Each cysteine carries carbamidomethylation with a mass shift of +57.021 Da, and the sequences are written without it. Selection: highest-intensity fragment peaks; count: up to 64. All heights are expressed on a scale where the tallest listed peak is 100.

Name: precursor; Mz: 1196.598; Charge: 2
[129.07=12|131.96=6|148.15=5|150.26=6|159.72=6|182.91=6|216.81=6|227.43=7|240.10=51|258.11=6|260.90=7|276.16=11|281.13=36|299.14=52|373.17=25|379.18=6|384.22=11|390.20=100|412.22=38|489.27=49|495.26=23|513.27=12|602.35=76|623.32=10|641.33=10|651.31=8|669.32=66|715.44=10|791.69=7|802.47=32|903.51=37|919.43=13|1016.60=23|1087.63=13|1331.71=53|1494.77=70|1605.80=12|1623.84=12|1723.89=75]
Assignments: 240.10 [b2-H2O] | 258.11 [b2] | 276.16 [y2] | 281.13 [internal-PSN-H2O] | 299.14 [internal-PSN] | 373.17 [y3-NH3] | 390.20 [y3] | 412.22 [internal-PSNL] | 489.27 [y4] | 602.35 [y5] | 641.33 [a6] | 651.31 [b6-H2O] | 669.32 [b6] | 715.44 [y6] | 802.47 [y7] | 903.51 [y8] | 1016.60 [y9] | 1087.63 [y10] | 1331.71 [y12] | 1494.77 [y13] | 1605.80 [y14-NH3] | 1723.89 [y15]
Call: (ac)-SQPSNLTQYDEALTSILVNEK (confidence 0.99)
PTMs: acetylation on the N-terminus
Elemental formula: C103H166N26O39
Calculated monoisotopic mass: 2391.1805 Da
From protein: NudC domain-containing protein 3 (LOC113492086, A0A7E5VA71)
Position in protein: 2-22
Taxon: Trichoplusia ni
Observed mass: 2391.181 Da
Order not fixed by the main ion series: S1-Q2, P3-L6, T7-Q8, D10-E11, E20-K21

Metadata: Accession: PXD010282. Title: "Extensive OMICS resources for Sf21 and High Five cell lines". The study's record names Spodoptera frugiperda and Trichoplusia ni. Sample conditions: strain: High Five; material: cells; extract: tryptic peptides, high pH reversed-phase prefractionated; method: MaxQuant Andromeda peak list, HCD FTMS. The peptides result from digestion with trypsin. Fragment m/z values are singly charged equivalents where a charge could be assigned, and as recorded otherwise.